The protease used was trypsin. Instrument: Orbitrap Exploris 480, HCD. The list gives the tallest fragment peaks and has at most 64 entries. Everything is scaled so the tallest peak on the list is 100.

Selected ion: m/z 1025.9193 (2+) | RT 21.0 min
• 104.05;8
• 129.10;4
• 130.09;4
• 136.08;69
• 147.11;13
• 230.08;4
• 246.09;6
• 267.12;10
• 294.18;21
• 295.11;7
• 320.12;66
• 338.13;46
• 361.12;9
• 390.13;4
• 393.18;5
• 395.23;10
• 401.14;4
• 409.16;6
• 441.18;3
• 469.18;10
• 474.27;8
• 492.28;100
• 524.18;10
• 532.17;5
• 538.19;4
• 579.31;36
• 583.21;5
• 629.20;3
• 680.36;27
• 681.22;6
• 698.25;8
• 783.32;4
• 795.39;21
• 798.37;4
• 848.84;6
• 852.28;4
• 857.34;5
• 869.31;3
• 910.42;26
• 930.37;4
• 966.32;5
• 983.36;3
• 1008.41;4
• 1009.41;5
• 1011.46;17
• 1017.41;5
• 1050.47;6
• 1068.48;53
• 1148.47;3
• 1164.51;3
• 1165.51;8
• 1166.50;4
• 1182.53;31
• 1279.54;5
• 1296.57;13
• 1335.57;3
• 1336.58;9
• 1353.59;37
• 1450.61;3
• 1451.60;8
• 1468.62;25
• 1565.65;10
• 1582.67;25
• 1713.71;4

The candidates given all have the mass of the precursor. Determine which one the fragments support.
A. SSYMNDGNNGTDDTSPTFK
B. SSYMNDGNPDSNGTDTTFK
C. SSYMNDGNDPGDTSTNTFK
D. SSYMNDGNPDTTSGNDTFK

A, peptide SSYMNDGNNGTDDTSPTFK.

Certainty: almost certain, 99%
Marked peaks: M immonium 104.05 | y1-H2O 129.10 | y1-NH3 130.09 | Y immonium 136.08 | y1 147.11 | internal ND 230.08 | internal MN 246.09 | internal YM-CO 267.12 | y2 294.18 | internal YM 295.11 | b3-H2O 320.12 | b3 338.13 | internal MND 361.12 | y3 395.23 | internal YMN 409.16 | b4 469.18 | y4-H2O 474.27 | y4 492.28 | internal YMND 524.18 | y5 579.31 | b5 583.21 | y6 680.36 | b6-NH3 681.22 | b6 698.25 | y15-NH3++ 783.32 | y7 795.39 | y16-NH3++ 848.84 | b8-NH3 852.28 | b8 869.31 | y8 910.42 | y17-NH3++ 930.37 | b9-NH3 966.32 | b9 983.36 | y9 1011.46 | precursor-NH3++ 1017.41 | y10-H2O 1050.47 | y10 1068.48 | y11-H2O 1164.51 | y11-NH3 1165.51 | y11 1182.53 | y12-NH3 1279.54 | y12 1296.57 | y13-NH3 1336.58 | y13 1353.59 | y14-H2O 1450.61 | y14-NH3 1451.60 | y14 1468.62 | y15-NH3 1565.65 | y15 1582.67 | y16 1713.71